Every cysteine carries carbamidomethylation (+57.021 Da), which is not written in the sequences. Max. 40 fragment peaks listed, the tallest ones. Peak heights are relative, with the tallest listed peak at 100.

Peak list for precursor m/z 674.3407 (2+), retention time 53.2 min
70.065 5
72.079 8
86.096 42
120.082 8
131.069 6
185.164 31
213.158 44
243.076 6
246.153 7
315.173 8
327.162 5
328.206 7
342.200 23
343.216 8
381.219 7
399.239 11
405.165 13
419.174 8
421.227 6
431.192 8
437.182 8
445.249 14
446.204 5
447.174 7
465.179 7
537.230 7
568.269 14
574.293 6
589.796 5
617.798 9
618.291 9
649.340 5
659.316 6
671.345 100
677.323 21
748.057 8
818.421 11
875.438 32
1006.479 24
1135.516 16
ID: LVEMGFPEAQAR (prob. 0.99)
Modifications: none
Calculated monoisotopic mass: 1346.6653 Da
Share of listed intensity explained: 77%
Backbone bonds with an ion: 9 of 11
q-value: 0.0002
Source protein: E2 ubiquitin-conjugating enzyme (L484_008835, W9RHB5)
Position in protein: 164-175
Precursor neutral mass: 1346.667 Da
Residues the ladder does not order: A9-Q10, A11-R12
Peak identities: {"70.065": "immonium P", "72.079": "immonium V", "86.096": "immonium L/I", "120.082": "immonium F", "185.164": "a2", "213.158": "b2", "246.153": "y2", "342.200": "b3", "431.192": "int(GFPE)", "445.249": "y4", "465.179": "int(EMGF)", "568.269": "y10(2+)", "574.293": "y5", "617.798": "y11(2+)", "649.340": "a6", "659.316": "b6-H2O", "671.345": "y6", "677.323": "b6", "818.421": "y7", "875.438": "y8", "1006.479": "y9", "1135.516": "y10"}

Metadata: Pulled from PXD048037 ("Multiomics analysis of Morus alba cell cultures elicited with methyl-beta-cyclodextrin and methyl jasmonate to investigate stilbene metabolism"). In terms of species, the sample is from Morus alba. Sample conditions: material: suspension culture cells; extract: total protein, phenol extraction, tryptic digest; treatment: control (unelicited); time: 24 h. Digestion was done with trypsin. Instrument: 6550 iFunnel Q-TOF LC/MS; fragmentation: CID.